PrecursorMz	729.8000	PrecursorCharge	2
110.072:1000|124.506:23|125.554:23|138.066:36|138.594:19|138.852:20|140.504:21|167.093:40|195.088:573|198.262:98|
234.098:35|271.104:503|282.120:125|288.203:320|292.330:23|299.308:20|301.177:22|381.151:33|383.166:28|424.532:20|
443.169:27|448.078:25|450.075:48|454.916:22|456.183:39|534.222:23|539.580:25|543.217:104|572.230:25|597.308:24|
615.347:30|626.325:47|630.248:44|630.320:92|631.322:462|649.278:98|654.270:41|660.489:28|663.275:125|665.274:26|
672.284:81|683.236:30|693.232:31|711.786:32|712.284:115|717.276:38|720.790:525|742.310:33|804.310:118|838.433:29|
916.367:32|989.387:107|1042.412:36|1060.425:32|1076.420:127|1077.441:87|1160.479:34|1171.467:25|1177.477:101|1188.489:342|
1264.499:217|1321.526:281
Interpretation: HGSTSGQSSSSGQHD (0.99)
Formula: C54H83N21O27 | Monoisotopic mass: 1457.5767 Da | Precursor error: +6.0 ppm | Intensity explained: 69% | Backbone bonds with an ion: 13 of 14 | Precursor neutral mass: 1457.585 Da | Stretches of unproven order: G6-Q7
Marked peaks: 271.104 y(2) +HD, 456.183 y(4) +GQ, 543.217 y(5) +S, 630.248 y(6) +S, 717.276 y(7) +S, 804.310 y(8) +S, 989.387 y(10) +GQ, 1076.420 y(11) +S, 1177.477 y(12) +T, 1264.499 y(13) +S, 1321.526 y(14) +G, 195.088 b(2) +HG, 282.120 b(3) +S, 383.166 b(4) +T, 742.310 b(8), 916.367 b(10) +SS, 1060.425 b(12) +SG, 1188.489 b(13) +Q, 663.275 b(14)^2 +H, 381.151 y(3)-H2O, 1042.412 b(12)-H2O, 1171.467 b(13)-NH3, 654.270 b(14)-H2O^2, 167.093 a(2), 720.790 p-H2O^2, 110.072 H immonium

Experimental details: organism=Homo sapiens. Recorded for this sample: material: blood plasma. Method used for fragmentation: HCD.